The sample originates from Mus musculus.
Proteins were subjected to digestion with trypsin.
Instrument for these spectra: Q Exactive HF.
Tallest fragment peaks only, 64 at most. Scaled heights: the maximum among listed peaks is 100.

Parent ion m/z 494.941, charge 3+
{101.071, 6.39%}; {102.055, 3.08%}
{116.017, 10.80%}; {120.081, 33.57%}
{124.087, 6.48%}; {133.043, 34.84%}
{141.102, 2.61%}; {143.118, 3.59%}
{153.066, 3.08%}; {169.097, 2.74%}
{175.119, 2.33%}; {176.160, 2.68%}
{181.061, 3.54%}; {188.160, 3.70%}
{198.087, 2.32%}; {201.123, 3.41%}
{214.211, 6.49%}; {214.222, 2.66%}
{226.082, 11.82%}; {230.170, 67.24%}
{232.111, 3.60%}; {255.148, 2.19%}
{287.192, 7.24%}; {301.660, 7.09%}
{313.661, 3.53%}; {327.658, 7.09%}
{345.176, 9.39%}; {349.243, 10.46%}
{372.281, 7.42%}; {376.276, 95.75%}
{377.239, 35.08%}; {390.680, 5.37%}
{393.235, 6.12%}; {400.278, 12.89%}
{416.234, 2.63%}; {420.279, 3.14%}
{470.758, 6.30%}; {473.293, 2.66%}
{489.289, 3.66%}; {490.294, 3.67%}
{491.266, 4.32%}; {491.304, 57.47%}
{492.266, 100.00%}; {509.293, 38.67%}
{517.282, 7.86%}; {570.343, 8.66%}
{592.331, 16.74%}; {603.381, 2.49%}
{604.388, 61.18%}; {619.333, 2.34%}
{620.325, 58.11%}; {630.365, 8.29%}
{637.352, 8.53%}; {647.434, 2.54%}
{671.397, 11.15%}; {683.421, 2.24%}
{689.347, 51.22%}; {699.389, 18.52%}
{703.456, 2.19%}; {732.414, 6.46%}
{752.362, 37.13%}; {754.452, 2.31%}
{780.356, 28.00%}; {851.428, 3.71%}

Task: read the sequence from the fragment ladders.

Precursor m/z = 494.941, charge = 3+, neutral mass = 1481.801 Da.

From the C-terminus, the y series, with water plus one proton (19.018) as its origin:
y1 376.276: +357.258 = K(+229.16)
y2 491.304: +115.028 = D
y3 604.388: +113.084 = L/I
y4 703.456: +99.068 = V
The whole peptide (MH+) lies 779.35 above the last y ion, matching a stretch of undetermined residues

Stepping through the b ions from the N-terminus, beginning from a proton (1.007):
b1 377.239: +376.232 = F with the terminal +229.16
b2 492.266: +115.027 = D
b3 620.325: +128.059 = Q
b4 780.356: +160.031 = C(+57.02)

(tmt)-FDQC(cam)VLDK(tmt) is the matched peptide, and its calculated mass is 1481.795 Da. The masses do not tell L from I, so that choice is not read from the ladders.

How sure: almost certain, 99%
Peak labels: [(376.276, "y1"), (491.304, "y2"), (604.388, "y3"), (703.456, "y4"), (377.239, "b1"), (492.266, "b2"), (620.325, "b3"), (780.356, "b4"), (473.293, "y2-H2O"), (349.243, "a1"), (592.331, "a3"), (752.362, "a4"), (101.071, "immonium Q"), (120.081, "immonium F"), (133.043, "immonium C(cam)"), (230.170, "whole tag")]